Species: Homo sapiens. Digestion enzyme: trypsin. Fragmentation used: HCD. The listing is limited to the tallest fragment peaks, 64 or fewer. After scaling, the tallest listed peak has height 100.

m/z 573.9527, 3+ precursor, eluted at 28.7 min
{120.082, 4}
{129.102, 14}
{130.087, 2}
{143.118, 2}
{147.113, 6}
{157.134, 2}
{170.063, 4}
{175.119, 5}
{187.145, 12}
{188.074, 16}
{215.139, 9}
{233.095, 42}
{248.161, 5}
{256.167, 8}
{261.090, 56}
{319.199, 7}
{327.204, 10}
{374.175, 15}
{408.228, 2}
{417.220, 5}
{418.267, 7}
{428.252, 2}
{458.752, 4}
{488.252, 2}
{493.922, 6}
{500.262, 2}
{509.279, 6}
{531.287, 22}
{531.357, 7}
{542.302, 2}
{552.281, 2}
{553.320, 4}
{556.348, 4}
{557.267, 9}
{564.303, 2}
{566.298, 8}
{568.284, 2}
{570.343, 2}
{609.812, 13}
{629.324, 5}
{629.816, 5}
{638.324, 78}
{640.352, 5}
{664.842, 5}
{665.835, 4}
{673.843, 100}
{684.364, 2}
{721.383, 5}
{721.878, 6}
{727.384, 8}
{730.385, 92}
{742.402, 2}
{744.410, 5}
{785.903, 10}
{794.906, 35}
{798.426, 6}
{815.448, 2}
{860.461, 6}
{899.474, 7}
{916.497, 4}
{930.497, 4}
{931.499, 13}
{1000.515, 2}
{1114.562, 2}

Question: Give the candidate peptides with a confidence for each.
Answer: {"MELAGSNTTASSPARAR": "99%"}

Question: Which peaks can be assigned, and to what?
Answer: y14++ at 673.843; y15++ at 730.385; y13++ at 638.324; b2+ at 261.090; a2+ at 233.095; y16++ at 794.906; b3+ at 374.175; y12++ at 609.812; y16-H2O++ at 785.903; y11++ at 566.298; y7-NH3+ at 727.384; y9-NH3+ at 899.474; y8-NH3+ at 798.426; y10++ at 509.279; y15-NH3++ at 721.878; y13-NH3++ at 629.816; y13-H2O++ at 629.324; y6-NH3+ at 640.352; y1+ at 175.119; y15-H2O++ at 721.383; y7+ at 744.410; y14-H2O++ at 664.842; y5-NH3+ at 553.320; y9++ at 458.752; y9+ at 916.497; y10-NH3+ at 1000.515; y5+ at 570.343; y8+ at 815.448; y8++ at 408.228; y11-NH3+ at 1114.562

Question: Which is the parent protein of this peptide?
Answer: Bromodomain adjacent to zinc finger domain protein 2A (BAZ2A, Q9UIF9), residues 1173 to 1189.

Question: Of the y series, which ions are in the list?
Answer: y1, y5, y7, y8, y9, y10, y11, y12, y13, y14, y15 and y16.

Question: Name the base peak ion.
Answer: That peak, m/z 673.843, is y14++: the last 14 residues (AGSNTTASSPARAR), charge 2+.

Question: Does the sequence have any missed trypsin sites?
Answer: 1 found, after R15.